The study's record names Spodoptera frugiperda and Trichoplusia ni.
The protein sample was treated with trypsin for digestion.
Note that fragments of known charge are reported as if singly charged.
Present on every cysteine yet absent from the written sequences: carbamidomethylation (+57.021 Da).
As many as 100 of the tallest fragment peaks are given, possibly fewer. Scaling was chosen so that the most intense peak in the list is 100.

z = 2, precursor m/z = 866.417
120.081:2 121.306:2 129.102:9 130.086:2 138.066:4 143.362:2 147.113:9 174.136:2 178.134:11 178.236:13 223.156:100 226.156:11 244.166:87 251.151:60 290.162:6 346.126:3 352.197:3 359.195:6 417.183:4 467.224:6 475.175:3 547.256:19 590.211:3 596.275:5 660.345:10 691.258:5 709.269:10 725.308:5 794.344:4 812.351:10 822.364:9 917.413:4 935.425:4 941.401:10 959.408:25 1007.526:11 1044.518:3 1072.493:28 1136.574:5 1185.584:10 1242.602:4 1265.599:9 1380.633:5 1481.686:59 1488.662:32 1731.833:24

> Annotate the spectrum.
imm. F	120.081
y1-H2O	129.102
y1-NH3	130.086
y1	147.113
a2	223.156
y2-H2O	226.156
y2	244.166
b2	251.151
internal TDE	346.126
b3	352.197
y3	359.195
internal LGMD	417.183
b4	467.224
y5	547.256
b5	596.275
y6	660.345
b6	725.308
b7-H2O	794.344
b7	812.351
b8-H2O	941.401
b8	959.408
y9	1007.526
b9	1072.493
y10	1136.574
b10	1185.584
b11	1242.602
y11	1265.599
y12	1380.633
y13	1481.686
b13	1488.662
precursor	1731.833

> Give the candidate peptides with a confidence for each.
HITDEESFILGMDPK, 99%

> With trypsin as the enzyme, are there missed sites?
No, none.

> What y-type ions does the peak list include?
y1, y2, y3, y5, y6, y9, y10, y11, y12 and y13.

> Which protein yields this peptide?
DNA-directed RNA polymerase subunit (LOC118270285, A0A2H1W8D6, Spodoptera frugiperda), residues 217 to 231 (not unique: other genes encoding it, 1).